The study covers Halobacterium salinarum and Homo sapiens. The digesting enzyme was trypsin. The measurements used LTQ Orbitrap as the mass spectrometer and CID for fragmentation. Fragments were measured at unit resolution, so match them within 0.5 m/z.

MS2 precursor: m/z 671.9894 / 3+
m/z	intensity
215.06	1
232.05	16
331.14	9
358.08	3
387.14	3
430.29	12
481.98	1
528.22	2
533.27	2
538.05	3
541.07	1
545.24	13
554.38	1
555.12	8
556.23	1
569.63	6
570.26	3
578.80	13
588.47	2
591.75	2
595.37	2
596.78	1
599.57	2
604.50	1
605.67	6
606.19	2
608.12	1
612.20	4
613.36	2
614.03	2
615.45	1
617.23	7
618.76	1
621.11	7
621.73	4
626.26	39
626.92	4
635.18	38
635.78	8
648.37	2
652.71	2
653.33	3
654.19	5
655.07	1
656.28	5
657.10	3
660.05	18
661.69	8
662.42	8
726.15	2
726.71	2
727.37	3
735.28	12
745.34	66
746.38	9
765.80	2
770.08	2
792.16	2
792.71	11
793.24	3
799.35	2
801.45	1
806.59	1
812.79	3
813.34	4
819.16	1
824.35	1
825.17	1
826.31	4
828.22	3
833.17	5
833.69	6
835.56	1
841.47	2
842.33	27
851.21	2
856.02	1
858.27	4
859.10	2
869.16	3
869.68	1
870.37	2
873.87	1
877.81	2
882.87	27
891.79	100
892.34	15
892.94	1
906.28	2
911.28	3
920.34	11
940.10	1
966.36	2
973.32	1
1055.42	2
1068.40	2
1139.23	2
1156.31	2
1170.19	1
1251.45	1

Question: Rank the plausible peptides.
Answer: EAMDHSVVADTIAEDVVGR - near certain, 99%

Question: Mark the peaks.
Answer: 891.79 [b17²⁺] | 745.34 [y7] | 626.26 [b12-H2O²⁺] | 635.18 [b12²⁺] | 882.87 [b17-H2O²⁺] | 842.33 [b16²⁺ or y16²⁺] | 232.05 [y2] | 545.24 [y5] | 578.80 [b11²⁺] | 430.29 [y4] | 735.28 [b14²⁺] | 920.34 [b18²⁺] | 792.71 [b15²⁺] | 331.14 [y3] | 746.38 [y7 iso1] | 656.28 [y6-H2O] | 727.37 [y7-H2O] | 1156.31 [b11] | 1055.42 [b10]

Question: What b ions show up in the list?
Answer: b10, b11, b12, b14, b15, b17 and b18.

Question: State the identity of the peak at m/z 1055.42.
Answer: The peak at m/z 1055.42 comes from b10, that is, the first 10 residues (EAMDHSVVAD), charge 1+.

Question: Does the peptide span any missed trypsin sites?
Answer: No, none.